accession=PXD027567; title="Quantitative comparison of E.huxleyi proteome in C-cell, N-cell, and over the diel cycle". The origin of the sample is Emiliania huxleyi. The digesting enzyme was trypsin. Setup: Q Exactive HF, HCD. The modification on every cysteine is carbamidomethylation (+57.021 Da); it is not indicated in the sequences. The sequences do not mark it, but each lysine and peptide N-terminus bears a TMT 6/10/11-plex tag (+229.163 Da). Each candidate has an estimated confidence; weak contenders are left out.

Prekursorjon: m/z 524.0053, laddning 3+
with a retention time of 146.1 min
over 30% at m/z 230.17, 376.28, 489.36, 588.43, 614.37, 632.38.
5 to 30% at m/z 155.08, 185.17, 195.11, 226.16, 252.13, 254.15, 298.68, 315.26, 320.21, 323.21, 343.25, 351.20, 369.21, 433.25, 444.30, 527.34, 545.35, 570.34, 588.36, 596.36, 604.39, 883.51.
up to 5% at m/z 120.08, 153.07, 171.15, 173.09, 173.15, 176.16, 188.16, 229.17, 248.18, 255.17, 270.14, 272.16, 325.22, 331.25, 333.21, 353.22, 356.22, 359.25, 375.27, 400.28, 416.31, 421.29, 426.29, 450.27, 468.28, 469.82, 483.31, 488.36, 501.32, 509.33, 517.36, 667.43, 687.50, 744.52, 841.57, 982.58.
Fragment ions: {"155.08": "internal-PG", "195.11": "internal-PP", "230.17": "whole tag", "252.13": "internal-PPG", "254.15": "internal-PGV", "315.26": "a1", "343.25": "b1", "351.20": "internal-PPGV", "353.22": "internal-PGVV", "359.25": "y1-NH3", "376.28": "y1", "416.31": "a2", "421.29": "y6^2", "426.29": "b2-H2O", "444.30": "b2", "450.27": "internal-PPGVV", "469.82": "y7^2", "489.36": "y2", "517.36": "a3", "527.34": "b3-H2O", "545.35": "b3", "588.43": "y3", "604.39": "a4", "632.38": "b4", "687.50": "y4", "744.52": "y5", "841.57": "y6", "883.51": "b7", "982.58": "b8"}
Hits:
1. LTTSPPGVVIK: 0.99
Mods: only the fixed ones; Chemical formula: C67[13C]8H130N14[15N]2O19; Theoretical neutral mass: 1568.9907 Da; Precursor mass error: +2.1 ppm; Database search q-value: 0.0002